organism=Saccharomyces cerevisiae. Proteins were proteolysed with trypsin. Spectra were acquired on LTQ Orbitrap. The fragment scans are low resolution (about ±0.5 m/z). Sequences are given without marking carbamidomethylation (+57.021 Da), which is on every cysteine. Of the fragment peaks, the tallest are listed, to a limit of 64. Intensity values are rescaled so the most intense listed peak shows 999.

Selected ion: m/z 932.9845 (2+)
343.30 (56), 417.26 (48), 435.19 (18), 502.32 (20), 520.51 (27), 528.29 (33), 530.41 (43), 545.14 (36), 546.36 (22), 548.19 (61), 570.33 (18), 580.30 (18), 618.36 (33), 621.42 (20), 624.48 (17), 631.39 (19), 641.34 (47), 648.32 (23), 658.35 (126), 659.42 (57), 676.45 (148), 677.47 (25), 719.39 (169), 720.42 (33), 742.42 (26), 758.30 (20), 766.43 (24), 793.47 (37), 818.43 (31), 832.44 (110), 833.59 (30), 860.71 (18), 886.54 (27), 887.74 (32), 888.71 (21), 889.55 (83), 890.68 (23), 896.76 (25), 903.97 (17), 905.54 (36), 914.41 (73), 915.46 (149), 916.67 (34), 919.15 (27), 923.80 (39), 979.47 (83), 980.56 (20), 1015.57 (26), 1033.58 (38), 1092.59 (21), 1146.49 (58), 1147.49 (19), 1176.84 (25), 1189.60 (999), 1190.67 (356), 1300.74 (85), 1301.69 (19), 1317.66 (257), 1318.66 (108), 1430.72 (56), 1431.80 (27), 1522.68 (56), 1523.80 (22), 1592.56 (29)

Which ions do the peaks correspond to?
- y10, 1189.60
- y10 iso1, 1190.67
- y11, 1317.66
- y6, 719.39
- b6, 676.45
- b6-H2O, 658.35
- y7, 832.44
- y11 iso1, 1318.66
- y11-NH3, 1300.74
- y8, 979.47
- b5, 548.19
- b10, 1146.49
- y3, 343.30
- b13, 1522.68
- y12, 1430.72
- b4-H2O, 417.26
- b5-H2O, 530.41
- b9, 1033.58
- y5, 618.36
- y6 iso1, 720.42
- y7 iso1, 833.59
- y12 iso1, 1431.80
- b8, 886.54
- a5, 520.51
- b9-H2O, 1015.57
- b6 iso1, 677.47
- y13²⁺, 766.43
- a6, 648.32
- b13 iso1, 1523.80
- y9, 1092.59
- y8 iso1, 980.56
- b10 iso1, 1147.49
- y11-NH3 iso1, 1301.69
- b4, 435.19

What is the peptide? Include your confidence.
  YGITLQPLFITCDPAR: very high, 99%

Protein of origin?
Protein SCO1, mitochondrial (SCO1, P23833), residues 170 to 185.

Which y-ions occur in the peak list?
y3, y5, y6, y7, y8, y9, y10, y11, y12 and y13.